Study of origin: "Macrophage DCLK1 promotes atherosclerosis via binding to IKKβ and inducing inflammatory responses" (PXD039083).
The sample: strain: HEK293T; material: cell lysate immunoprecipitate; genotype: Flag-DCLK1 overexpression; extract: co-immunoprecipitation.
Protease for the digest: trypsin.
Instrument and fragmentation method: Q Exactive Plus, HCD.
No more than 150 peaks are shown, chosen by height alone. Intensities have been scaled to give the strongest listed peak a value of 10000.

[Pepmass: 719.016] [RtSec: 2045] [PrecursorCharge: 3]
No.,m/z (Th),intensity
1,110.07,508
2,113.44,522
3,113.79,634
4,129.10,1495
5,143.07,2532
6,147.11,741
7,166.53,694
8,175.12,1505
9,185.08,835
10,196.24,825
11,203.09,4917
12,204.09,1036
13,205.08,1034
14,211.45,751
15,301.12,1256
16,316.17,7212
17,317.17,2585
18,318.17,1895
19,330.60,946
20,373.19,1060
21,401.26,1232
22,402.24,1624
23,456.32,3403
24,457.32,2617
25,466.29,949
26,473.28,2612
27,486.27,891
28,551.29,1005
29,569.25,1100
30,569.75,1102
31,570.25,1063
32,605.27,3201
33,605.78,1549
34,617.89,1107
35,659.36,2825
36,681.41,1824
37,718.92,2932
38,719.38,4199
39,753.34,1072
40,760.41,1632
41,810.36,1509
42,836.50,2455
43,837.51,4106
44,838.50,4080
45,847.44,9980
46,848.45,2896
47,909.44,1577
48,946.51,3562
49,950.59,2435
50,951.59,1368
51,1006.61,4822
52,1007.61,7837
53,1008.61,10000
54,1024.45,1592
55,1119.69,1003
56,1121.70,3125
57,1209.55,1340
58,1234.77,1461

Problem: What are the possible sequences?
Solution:
1. M[Oxidation]IHGNPSGVDNAVSTWGGALR - confident, 99%

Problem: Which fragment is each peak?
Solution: 110.07 (imm(H)), 175.12 (y1), 301.12 (internal DNA), 473.28 (y5), 569.25 (b5), 569.75 (b11 2+), 570.25 (internal PSGVDN), 605.27 (b12 2+), 605.78 (b12 2+ isotope), 659.36 (y6), 753.34 (b7), 760.41 (y7), 810.36 (b8), 847.44 (y8), 848.45 (y8 isotope), 909.44 (b9), 946.51 (y9), 1024.45 (b10), 1209.55 (b12)

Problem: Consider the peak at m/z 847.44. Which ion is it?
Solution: At m/z 847.44: y8, corresponding to the last 8 residues (STWGGALR), charge 1+.

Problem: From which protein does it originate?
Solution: Mevalonate kinase (MVK, Q03426), residues 195 to 215.

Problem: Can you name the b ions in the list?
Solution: b5, b7, b8, b9, b10, b11 and b12.